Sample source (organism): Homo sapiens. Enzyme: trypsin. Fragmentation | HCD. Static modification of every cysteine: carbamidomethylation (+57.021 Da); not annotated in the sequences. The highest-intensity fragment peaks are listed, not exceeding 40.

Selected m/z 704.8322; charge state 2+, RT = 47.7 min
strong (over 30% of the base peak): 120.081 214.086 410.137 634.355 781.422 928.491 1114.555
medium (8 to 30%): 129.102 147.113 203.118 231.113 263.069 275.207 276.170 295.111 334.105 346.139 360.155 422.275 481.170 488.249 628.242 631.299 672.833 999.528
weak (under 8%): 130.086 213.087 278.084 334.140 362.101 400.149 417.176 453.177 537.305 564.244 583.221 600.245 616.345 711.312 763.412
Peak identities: imm(F) (120.081), y1-H2O (129.102), y1-NH3 (130.086), y1 (147.113), internal-PD (213.087), b2-CH4SO (231.113), internal-M(ox)D (263.069), y2 (275.207), internal-FK (276.170), b2 (295.111), internal-M(ox)DA (334.105), internal-DAF (334.140), b3-CH4SO (346.139), internal-FPD (360.155), b3 (410.137), b4-CH4SO (417.176), y3 (422.275), a4 (453.177), b4 (481.170), internal-PDFK (488.249), y4 (537.305), b5-CH4SO (564.244), a5 (600.245), y5-H2O (616.345), b5 (628.242), y10^2 (631.299), y5 (634.355), parent-CH4SO^2 (672.833), b6-CH4SO (711.312), y6-H2O (763.412), y6 (781.422), y7 (928.491), y8 (999.528), y9 (1114.555)
Suggested sequence: FM(ox)DAFFPDFKK
Confidence in the match: 99%
Elemental formula: C69H93N13O17S | Mass error: -2.5 ppm | Explained intensity: 82% | Backbone bonds with an ion: 10 of 10 | Protein: Thioredoxin domain-containing protein 3 (NME8, Q8N427) | Position in protein: 299-309 | Taxon: Homo sapiens | Precursor neutral mass: 1407.650 Da